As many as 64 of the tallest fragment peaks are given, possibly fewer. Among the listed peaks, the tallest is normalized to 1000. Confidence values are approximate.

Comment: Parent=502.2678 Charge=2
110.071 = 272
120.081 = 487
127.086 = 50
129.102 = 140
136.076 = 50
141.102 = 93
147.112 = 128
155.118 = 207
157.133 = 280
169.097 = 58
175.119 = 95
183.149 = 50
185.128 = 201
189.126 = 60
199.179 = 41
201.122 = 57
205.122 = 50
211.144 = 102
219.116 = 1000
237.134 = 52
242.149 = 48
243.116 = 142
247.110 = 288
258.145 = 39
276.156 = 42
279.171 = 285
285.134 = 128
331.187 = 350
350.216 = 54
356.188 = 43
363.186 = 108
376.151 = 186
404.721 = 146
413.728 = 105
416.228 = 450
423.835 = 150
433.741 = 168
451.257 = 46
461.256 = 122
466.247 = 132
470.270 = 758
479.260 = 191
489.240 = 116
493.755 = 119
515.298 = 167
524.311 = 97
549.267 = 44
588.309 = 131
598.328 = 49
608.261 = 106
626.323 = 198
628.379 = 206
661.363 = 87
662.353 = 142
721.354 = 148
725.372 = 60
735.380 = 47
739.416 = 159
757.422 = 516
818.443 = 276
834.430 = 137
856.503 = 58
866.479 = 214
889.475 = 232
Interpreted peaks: 279.171 y2 +FL | 416.228 y3 +H | 515.298 y4 +V | 258.145 y4++ | 628.379 y5 +L | 757.422 y6 +E | 856.503 y7 +V | 247.110 b2 +M(ox)V | 376.151 b3 +E | 489.240 b4 +L | 588.309 b5 +V | 725.372 b6 +H | 363.186 b6++ | 739.416 y6-H2O | 524.311 b5-CH4SO | 661.363 b6-CH4SO | 219.116 a2 | 470.270 parent-CH4SO++ | 493.755 parent-NH3++ | 237.134 int(VH) | 285.134 int(HF) | 350.216 int(LVH) | 479.260 int(ELVH) | 110.071 Imm-H | 120.081 Imm-F
Matches:
  M(ox)VELVHFL (99%)
Modified residues: oxidation on M1 | Molecular formula: C47H74N10O12S | Cleavage: one end was not made by the enzyme | Order not fixed by the main ion series: F7-L8

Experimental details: Sample conditions: run type: standard; material: synthetic tryptic peptide pool. Precursors were fragmented using HCD; instrument: Orbitrap Fusion ETD. Source: synthetic peptides.